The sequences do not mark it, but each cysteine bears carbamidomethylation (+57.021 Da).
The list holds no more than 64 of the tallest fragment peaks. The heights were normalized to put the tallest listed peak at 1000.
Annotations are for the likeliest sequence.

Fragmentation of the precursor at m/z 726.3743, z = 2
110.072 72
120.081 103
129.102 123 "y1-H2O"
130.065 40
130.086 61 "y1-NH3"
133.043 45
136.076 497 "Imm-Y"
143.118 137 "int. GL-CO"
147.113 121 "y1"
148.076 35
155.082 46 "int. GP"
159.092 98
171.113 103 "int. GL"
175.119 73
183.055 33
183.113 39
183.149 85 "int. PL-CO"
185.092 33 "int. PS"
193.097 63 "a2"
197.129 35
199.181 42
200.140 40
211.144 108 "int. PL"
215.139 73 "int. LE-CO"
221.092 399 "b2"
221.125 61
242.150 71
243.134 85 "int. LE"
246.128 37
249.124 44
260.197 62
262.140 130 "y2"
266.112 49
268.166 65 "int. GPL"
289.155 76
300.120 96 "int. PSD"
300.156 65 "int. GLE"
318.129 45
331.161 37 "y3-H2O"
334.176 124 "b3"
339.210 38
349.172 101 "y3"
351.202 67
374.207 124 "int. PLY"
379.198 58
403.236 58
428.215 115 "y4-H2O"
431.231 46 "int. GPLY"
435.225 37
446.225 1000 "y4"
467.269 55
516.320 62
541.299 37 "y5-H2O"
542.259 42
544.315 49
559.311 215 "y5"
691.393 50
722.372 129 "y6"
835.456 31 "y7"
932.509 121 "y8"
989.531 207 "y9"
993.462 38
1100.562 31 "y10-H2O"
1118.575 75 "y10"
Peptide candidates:
1. YGLEGPLYLPSDK (prob. 99%)
Mods: none
Share of listed intensity explained: 74%
Order not shown by the fragments: Y1-G2

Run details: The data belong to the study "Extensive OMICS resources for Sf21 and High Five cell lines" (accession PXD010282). The study's record names Spodoptera frugiperda and Trichoplusia ni. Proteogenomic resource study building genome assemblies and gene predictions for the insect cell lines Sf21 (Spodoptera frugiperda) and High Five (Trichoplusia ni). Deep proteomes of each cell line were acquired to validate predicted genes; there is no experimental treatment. The sample: strain: Sf21; material: cells; extract: tryptic peptides, high pH reversed-phase prefractionated; method: MaxQuant Andromeda peak list, HCD FTMS. Cleavage enzyme: trypsin. Processing: isotope clusters collapsed and converted to charge 1; other peaks left as measured.